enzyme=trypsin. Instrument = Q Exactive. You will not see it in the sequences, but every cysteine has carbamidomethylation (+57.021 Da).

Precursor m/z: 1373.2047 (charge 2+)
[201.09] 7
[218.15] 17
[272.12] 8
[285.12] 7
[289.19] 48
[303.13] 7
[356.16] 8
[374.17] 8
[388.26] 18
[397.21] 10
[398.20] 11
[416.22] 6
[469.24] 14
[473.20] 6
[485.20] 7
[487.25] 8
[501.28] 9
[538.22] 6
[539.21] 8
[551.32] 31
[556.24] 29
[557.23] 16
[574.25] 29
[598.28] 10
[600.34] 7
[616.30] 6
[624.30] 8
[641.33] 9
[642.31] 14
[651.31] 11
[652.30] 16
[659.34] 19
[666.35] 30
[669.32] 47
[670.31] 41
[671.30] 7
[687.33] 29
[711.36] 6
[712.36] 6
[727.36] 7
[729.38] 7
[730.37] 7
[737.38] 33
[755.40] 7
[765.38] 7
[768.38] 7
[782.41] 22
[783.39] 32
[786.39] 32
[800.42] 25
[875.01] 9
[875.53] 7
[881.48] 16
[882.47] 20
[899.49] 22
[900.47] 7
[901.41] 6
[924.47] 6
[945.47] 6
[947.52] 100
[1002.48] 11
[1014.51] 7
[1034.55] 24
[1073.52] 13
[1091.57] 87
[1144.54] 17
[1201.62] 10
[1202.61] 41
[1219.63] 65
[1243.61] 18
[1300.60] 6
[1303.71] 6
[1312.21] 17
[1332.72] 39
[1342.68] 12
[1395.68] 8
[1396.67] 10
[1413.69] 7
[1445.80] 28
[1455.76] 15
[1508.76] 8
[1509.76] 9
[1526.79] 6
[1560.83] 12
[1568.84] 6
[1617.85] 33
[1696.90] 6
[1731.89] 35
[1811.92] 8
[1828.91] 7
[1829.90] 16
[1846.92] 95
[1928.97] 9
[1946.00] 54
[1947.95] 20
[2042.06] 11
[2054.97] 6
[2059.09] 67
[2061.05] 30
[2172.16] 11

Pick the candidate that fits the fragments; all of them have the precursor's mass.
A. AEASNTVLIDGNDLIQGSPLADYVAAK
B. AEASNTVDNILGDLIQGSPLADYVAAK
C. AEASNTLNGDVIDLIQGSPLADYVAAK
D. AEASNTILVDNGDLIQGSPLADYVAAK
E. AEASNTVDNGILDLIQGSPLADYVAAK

D.

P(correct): 0.99
What each peak is:
| m/z | ion |
|---|---|
| 201.09 | b2 |
| 218.15 | y2 |
| 272.12 | b3 |
| 285.12 | int. SNT-H2O |
| 289.19 | y3 |
| 303.13 | int. SNT |
| 374.17 | int. ASNT |
| 388.26 | y4 |
| 397.21 | int. PLAD |
| 416.22 | int. SNTI |
| 473.20 | b5 |
| 551.32 | y5 |
| 556.24 | b6-H2O |
| 557.23 | b6-NH3 |
| 574.25 | b6 |
| 659.34 | a7 |
| 666.35 | y6 |
| 669.32 | b7-H2O |
| 670.31 | b7-NH3 |
| 671.30 | b7-NH3 M+1 |
| 687.33 | b7 |
| 737.38 | y7 |
| 782.41 | b8-H2O |
| 783.39 | b8-NH3 |
| 800.42 | b8 |
| 881.48 | b9-H2O |
| 882.47 | b9-NH3 |
| 899.49 | b9 |
| 947.52 | y9 |
| 1014.51 | b10 |
| 1034.55 | y10 |
| 1091.57 | y11 |
| 1201.62 | y12-H2O |
| 1202.61 | y12-NH3 |
| 1219.63 | y12 |
| 1300.60 | b13 |
| 1332.72 | y13 |
| 1395.68 | b14-H2O |
| 1396.67 | b14-NH3 |
| 1413.69 | b14 |
| 1445.80 | y14 |
| 1508.76 | b15-H2O |
| 1509.76 | b15-NH3 |
| 1526.79 | b15 |
| 1560.83 | y15 |
| 1617.85 | y16 |
| 1731.89 | y17 |
| 1828.91 | y18-H2O |
| 1829.90 | y18-NH3 |
| 1846.92 | y18 |
| 1928.97 | y19-NH3 |
| 1946.00 | y19 |
| 2042.06 | y20-NH3 |
| 2059.09 | y20 |
| 2172.16 | y21 |